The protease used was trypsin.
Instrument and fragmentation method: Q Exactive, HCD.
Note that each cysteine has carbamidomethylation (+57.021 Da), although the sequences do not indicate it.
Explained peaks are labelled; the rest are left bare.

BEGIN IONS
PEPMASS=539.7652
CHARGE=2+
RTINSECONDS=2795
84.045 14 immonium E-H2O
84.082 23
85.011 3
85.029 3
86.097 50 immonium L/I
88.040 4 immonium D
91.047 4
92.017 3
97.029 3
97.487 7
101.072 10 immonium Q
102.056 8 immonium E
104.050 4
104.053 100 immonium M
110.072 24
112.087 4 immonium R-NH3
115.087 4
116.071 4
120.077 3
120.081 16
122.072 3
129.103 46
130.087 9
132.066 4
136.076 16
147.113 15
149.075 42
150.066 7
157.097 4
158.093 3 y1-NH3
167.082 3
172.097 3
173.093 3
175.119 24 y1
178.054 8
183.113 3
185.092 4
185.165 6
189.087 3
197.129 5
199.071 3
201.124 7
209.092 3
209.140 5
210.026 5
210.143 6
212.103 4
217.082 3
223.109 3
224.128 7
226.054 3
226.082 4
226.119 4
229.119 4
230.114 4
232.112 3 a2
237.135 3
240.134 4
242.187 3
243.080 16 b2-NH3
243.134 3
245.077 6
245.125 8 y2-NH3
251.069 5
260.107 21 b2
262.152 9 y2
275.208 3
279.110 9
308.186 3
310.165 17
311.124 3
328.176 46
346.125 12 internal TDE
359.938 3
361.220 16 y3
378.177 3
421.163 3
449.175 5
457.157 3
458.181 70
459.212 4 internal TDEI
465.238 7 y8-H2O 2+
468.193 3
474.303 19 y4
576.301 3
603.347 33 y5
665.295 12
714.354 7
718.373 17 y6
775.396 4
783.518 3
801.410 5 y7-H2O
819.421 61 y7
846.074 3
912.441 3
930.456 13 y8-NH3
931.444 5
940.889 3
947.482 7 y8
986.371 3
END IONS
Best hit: MQTDEIVSR
Reliability: 0.99
Alternatives: none
Mass error: +3.1 ppm
Share of listed intensity explained: 44%
Cleavages seen: 8 of 8
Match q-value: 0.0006
Precursor neutral mass: 1077.516 Da